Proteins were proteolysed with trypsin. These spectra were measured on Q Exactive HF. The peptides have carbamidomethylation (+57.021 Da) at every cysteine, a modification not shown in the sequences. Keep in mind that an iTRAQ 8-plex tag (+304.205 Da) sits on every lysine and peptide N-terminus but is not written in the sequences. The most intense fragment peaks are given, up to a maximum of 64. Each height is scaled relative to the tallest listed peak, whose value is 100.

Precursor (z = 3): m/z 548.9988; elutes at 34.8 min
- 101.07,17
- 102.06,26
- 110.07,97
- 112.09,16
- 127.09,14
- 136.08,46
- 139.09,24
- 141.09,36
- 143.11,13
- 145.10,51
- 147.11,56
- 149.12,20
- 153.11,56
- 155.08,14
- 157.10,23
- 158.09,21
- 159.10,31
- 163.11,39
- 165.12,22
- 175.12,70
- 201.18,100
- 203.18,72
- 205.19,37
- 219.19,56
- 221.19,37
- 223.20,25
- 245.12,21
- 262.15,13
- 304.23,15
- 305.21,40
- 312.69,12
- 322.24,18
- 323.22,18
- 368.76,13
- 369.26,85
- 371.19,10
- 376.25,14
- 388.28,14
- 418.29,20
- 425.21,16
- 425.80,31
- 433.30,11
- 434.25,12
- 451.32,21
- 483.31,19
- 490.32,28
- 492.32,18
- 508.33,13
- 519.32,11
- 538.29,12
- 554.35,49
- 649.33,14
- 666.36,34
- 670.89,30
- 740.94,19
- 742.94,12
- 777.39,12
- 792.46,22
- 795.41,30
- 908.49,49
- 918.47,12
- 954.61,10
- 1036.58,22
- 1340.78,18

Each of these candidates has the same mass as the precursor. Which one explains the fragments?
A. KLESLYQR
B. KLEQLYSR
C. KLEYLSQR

Option B. Matched b and y fragment ions: 7 for A, 11 for B and 7 for C.

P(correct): 0.99
Explained peaks: 369.26 = b(1)++, 175.12 = y(1), 908.49 = y(7), 554.35 = b(4)++, 136.08 = Imm-Y, 666.36 = y(5), 425.80 = b(2)++, 795.41 = y(6), 490.32 = b(3)++, 102.06 = Imm-E, 158.09 = y(1)-NH3, 245.12 = y(2)-NH3, 101.07 = Imm-Q, 112.09 = Imm-R-NH3, 425.21 = y(3), 649.33 = y(5)-NH3, 262.15 = y(2), 777.39 = y(6)-H2O, 538.29 = y(4), 371.19 = int(LEQ)